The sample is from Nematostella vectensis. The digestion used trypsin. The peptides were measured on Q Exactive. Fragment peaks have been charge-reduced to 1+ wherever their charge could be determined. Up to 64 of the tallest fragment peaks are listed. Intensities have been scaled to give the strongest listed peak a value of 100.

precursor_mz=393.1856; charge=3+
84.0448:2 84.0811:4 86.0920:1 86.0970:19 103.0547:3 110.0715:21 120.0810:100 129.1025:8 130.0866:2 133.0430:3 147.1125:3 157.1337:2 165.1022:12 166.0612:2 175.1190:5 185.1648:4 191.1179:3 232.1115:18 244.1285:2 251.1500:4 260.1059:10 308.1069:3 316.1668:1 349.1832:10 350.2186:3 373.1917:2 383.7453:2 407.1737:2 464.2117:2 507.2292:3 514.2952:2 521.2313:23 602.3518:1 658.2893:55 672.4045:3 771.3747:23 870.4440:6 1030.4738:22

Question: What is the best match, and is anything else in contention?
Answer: FC[+57.0215]VLHGDSSR
Conf.: 99%

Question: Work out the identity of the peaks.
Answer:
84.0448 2 n/a
84.0811 4 n/a
86.0920 1 n/a
86.0970 19 imm L/I
103.0547 3 n/a
110.0715 21 imm H
120.0810 100 imm F
129.1025 8 n/a
130.0866 2 n/a
133.0430 3 imm C(cam)
147.1125 3 n/a
157.1337 2 n/a
165.1022 12 n/a
166.0612 2 n/a
175.1190 5 y1
185.1648 4 n/a
191.1179 3 n/a
232.1115 18 int(C[+57.0215]V-CO)
244.1285 2 n/a
251.1500 4 int(LH)
260.1059 10 int(C[+57.0215]V)
308.1069 3 b2
316.1668 1 n/a
349.1832 10 y3
350.2186 3 int(VLH)
373.1917 2 int(C[+57.0215]VL)
383.7453 2 n/a
407.1737 2 b3
464.2117 2 y4
507.2292 3 y9-NH3++
514.2952 2 n/a
521.2313 23 y5
602.3518 1 n/a
658.2893 55 y6
672.4045 3 n/a
771.3747 23 y7
870.4440 6 y8
1030.4738 22 y9

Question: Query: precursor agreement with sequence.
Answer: Using the theoretical m/z of 393.1855, one obtains an error of +0.3 ppm.